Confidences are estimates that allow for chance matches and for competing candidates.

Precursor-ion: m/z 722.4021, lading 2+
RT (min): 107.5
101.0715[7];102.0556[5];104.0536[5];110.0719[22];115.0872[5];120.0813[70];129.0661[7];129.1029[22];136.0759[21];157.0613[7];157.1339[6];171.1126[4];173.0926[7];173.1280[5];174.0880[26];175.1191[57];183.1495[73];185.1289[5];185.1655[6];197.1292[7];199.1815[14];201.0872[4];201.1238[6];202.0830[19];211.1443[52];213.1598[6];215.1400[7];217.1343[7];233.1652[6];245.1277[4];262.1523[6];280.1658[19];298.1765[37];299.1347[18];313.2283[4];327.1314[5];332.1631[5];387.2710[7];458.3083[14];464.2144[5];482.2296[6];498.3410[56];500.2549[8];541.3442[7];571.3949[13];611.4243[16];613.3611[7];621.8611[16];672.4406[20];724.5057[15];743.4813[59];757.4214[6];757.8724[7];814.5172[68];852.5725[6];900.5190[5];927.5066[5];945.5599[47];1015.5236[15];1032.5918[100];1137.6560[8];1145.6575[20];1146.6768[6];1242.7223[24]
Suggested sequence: NSPLSMAATLALVR
Confidence in the match: 99%
Close rivals: none
Modifications: none
Elemental formula: C62H110N18O19S
Calculated monoisotopic mass: 1442.7915 Da
Error: -1.3 ppm
Explained intensity: 67%
Cleavages seen: 11 of 13
Protein: 3-hydroxyisobutyryl-CoA hydrolase (Pden_4481, A1BAK1)
Location: 250-263
Taxon: Paracoccus denitrificans
Precursor neutral mass: 1442.790 Da
Stretches of unproven order: N1-S2, L12-V13
Peak identities: {"104.05": "imm. M", "157.13": "internal LA-CO", "173.09": "internal AT", "173.13": "internal LS-CO", "174.09": "a2", "175.12": "y1", "183.15": "internal PL-CO", "185.13": "internal LA", "185.17": "internal LV-CO", "197.13": "internal TL-H2O", "201.12": "internal LS", "202.08": "b2", "211.14": "internal PL", "213.16": "internal LV", "215.14": "internal TL", "280.17": "internal SPL-H2O", "298.18": "internal SPL", "299.13": "b3", "332.16": "internal LSM", "387.27": "y3", "458.31": "y4", "482.23": "b5-NH3", "500.25": "internal PLSMA", "571.39": "y5", "613.36": "y12-NH3 2+", "621.86": "y12 2+", "672.44": "y6", "743.48": "y7", "814.52": "y8", "945.56": "y9", "1032.59": "y10", "1145.66": "y11", "1242.72": "y12"}

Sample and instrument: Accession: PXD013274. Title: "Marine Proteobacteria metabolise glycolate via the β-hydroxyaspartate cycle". Derived from Paracoccus denitrificans PD1222. Digestion protease: trypsin. Instrument of acquisition: Q Exactive.